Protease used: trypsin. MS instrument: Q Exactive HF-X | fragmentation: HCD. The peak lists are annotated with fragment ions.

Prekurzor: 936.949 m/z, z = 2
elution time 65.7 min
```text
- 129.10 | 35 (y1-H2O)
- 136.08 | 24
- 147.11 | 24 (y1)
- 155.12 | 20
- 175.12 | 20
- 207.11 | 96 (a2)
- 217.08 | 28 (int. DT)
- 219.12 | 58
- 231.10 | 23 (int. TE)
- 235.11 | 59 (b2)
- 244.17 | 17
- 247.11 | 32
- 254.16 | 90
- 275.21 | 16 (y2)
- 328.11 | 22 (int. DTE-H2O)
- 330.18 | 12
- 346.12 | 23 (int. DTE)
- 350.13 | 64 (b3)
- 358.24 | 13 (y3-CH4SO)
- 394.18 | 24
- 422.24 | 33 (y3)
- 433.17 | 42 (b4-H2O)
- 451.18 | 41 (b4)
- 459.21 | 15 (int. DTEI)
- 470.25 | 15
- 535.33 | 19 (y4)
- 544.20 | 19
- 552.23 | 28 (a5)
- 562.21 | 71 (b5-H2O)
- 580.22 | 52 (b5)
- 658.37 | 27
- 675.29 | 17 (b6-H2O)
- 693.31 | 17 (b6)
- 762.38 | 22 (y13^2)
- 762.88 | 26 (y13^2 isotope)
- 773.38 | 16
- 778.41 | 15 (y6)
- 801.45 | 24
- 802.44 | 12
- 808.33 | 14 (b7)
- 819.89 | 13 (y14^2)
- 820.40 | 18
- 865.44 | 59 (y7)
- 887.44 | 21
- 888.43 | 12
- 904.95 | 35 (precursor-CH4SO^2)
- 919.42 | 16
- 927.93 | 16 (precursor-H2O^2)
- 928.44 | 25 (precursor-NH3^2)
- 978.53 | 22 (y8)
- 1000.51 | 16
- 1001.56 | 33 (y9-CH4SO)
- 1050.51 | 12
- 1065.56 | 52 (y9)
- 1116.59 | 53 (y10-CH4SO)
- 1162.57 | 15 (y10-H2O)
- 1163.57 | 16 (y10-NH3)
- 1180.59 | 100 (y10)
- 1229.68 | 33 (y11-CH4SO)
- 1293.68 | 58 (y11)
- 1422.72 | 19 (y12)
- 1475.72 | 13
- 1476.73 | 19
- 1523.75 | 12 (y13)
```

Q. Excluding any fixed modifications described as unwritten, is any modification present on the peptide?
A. Yes; oxidation on M14.

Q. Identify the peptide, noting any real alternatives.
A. SFDTEIDSLSNEIM[Oxidation]KK (prob. 0.99)

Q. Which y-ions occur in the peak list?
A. y1, y2, y3, y4, y6, y7, y8, y9, y10, y11, y12, y13 and y14.

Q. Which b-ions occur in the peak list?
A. b2, b3, b4, b5, b6 and b7.